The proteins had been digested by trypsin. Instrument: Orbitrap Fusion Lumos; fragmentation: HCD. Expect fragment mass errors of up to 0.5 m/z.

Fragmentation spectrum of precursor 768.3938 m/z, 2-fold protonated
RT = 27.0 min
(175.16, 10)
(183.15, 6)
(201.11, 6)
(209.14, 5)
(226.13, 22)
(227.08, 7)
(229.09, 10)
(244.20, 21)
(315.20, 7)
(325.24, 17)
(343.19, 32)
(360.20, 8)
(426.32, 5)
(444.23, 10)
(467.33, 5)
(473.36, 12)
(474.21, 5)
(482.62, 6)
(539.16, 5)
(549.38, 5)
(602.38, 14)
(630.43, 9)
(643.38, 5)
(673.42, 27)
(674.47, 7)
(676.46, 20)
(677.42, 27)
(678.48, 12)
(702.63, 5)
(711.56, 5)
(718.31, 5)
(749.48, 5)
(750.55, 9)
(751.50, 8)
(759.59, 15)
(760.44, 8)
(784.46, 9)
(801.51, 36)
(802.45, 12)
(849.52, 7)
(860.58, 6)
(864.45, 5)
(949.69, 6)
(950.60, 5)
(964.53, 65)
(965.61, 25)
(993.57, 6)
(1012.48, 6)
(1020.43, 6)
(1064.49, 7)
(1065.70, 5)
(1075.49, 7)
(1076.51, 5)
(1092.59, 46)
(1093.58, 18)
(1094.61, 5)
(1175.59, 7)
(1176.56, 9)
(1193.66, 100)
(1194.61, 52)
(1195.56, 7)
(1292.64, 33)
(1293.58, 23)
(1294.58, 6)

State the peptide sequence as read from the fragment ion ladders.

Since the precursor at m/z 768.3938 has charge 2+, its neutral mass is 1534.773 Da.

y series | from C-terminus | start H2O + H+ (19.018):
y1 175.16: +156.14 = R
y3 360.20: +185.04 = a mass that would fit A + N, or G + K/Q
y4 473.36: +113.16 = L/I
y5 602.38: +129.02 = E
y6 673.42: +71.04 = A
y7 801.51: +128.09 = K/Q
y8 964.53: +163.02 = Y
y9 1092.59: +128.06 = K/Q
y10 1193.66: +101.07 = T
y11 1292.64: +98.98 = V
Subtract the last y ion from the whole peptide (MH+): 243.14 = a mass that would fit D + K/Q, or E + N, or G + W, or R + S

Reading the b ions from the N-terminus, with a proton (1.007) as the start:
b2 244.20: +243.19 = a mass that would fit D + K/Q, or E + N, or G + W, or R + S
b3 343.19: +98.99 = V
b4 444.23: +101.04 = T
b? 1176.56: +732.33 = a gap of unknown composition
From: last b ion; to: whole peptide (MH+ - H2O); difference: 341.21 = a gap of unknown composition

Result: [243.19 Da]VT(K/Q)Y(K/Q)AEL[185.04 Da]R, incomplete where a mass is shown. Read L as L or I.

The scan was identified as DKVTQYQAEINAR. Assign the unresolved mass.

243.19 = DK (calculated 243.122)
185.04 = NA (calculated 185.080)
Peptide mass: 1534.774 Da (calculated).

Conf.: 0.99
Matched peaks:
y1+	175.16
y3+	360.20
y4+	473.36
y5+	602.38
y6+	673.42
y7+	801.51
y8+	964.53
y9+	1092.59
y10+	1193.66
y11+	1292.64
b2+	244.20
b3+	343.19
b4+	444.23
b10+	1176.56
y2-NH3+	229.09
y7-NH3+	784.46
y9-NH3+	1075.49
y10-H2O+	1175.59
b2-H2O+	226.13
b3-H2O+	325.24
b4-H2O+	426.32
b6-NH3+	718.31
a3+	315.20
p-H2O++	759.59
y6+ M+1	674.47
y7+ M+1	802.45
y8+ M+1	965.61
y9-NH3+ M+1	1076.51
y9+ M+1	1093.58
y10+ M+1	1194.61
y11+ M+1	1293.58